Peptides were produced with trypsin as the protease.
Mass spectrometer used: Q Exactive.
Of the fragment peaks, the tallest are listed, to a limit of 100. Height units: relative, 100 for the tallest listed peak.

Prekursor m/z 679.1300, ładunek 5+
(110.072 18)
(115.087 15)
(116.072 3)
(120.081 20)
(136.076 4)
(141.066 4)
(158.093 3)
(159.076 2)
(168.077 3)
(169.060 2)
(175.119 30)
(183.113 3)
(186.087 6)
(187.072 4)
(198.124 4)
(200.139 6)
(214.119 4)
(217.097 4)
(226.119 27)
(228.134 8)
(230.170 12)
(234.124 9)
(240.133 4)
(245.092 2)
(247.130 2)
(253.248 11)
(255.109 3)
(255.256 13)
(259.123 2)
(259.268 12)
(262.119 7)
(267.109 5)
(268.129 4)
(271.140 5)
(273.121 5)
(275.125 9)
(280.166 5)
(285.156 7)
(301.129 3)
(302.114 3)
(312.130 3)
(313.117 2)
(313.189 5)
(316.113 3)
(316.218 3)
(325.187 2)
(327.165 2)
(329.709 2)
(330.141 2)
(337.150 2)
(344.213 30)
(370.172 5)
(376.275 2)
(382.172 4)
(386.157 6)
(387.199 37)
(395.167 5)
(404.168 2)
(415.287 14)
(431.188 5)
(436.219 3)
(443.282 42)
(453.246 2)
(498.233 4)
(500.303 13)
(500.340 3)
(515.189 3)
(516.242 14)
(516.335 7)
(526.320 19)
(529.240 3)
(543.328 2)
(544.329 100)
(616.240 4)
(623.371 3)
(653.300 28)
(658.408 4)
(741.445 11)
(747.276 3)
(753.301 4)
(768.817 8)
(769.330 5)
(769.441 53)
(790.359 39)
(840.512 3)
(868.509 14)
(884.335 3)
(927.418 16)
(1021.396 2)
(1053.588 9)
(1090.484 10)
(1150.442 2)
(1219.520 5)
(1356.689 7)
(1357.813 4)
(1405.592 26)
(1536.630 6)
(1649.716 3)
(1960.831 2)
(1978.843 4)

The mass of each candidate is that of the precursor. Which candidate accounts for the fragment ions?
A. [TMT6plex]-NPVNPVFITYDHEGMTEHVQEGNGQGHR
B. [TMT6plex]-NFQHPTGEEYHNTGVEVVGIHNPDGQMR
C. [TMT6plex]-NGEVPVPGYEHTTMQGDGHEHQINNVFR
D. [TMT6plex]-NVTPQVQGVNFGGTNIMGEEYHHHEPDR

D, i.e. [TMT6plex]-NVTPQVQGVNFGGTNIMGEEYHHHEPDR.

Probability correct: 99%
Assignments: b3 at 544.329; b5 at 769.441; b2 at 443.282; y6 at 790.359; y3 at 387.199; b1 at 344.213; y1 at 175.119; y5 at 653.300; internal PQ at 226.119; y11 at 1405.592; imm F at 120.081; b3-H2O at 526.320; imm H at 110.072; y7 at 927.418; a2 at 415.287; b6 at 868.509; y4 at 516.242; tag ion at 230.170; a5 at 741.445; y8 at 1090.484; b8 at 1053.588; internal NF-CO at 234.124; internal HH at 275.125; internal QV at 228.134; y12++ at 768.817; internal NF at 262.119; internal VQG at 285.156; a3 at 516.335; internal QV-CO at 200.139; internal HHE-H2O at 386.157; y12 at 1536.630; internal QG at 186.087; y2-NH3 at 273.121; y9 at 1219.520; y3-NH3 at 370.172; internal HE at 267.109; internal GVN at 271.140; internal GT-H2O at 141.066; internal PQ-CO at 198.124; y4-H2O at 498.233; internal GE at 187.072; y17 at 1978.843; imm Y at 136.076; internal VN at 214.119; b4-H2O at 623.371; a1 at 316.218; a6 at 840.512; internal YH at 301.129; y1-NH3 at 158.093; y13 at 1649.716; internal GEE at 316.113; internal PQVQ at 453.246; internal TPQ at 327.165; y17-H2O at 1960.831; internal PQV at 325.187; internal HHE at 404.168; internal GE-H2O at 169.060; internal GT at 159.076; internal HH-CO at 247.130; internal GGTN at 330.141